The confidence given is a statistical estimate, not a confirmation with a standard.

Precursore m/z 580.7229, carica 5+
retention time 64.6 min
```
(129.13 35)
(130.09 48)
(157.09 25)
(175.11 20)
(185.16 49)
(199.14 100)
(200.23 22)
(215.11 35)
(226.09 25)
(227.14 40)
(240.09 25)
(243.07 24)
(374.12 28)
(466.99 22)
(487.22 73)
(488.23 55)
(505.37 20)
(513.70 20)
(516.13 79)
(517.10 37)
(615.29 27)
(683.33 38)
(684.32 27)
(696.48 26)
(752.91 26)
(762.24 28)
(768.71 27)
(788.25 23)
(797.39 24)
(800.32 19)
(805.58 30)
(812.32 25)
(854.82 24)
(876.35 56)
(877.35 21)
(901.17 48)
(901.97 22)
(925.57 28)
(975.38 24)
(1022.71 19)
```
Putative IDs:
#1 LILEQMQKDPQALSEHLKNPVIAQR (confidence 0.99)
Mods: none
Molecular formula: C127H215N37O38S
Precursor error: +1.1 ppm
Matched intensity: 41%
Bonds covered: 13 of 24
Observed mass: 2898.578 Da
Stretches of unproven order: L3-Q5, M6-Q7, K8-D9, P10-Q11, S14-L17, P20-V21, A23-Q24
Identified fragments: 175.11 -> y1+, 374.12 -> y3+, 487.22 -> y4+, 683.33 -> y6+, 797.39 -> y7+, 925.57 -> y8+, 696.48 -> y12++, 752.91 -> y13++, 788.25 -> y14++, 901.17 -> y16++, 1022.71 -> y18++, 768.71 -> y20+++, 227.14 -> b2+, 157.09 -> y1-H2O+, 199.14 -> a2+

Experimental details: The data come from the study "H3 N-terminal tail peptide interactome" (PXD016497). Taxon: Xenopus laevis. Digest: trypsin. Data were collected with HCD fragmentation on Orbitrap Fusion. Fragment tolerance: 0.5 m/z.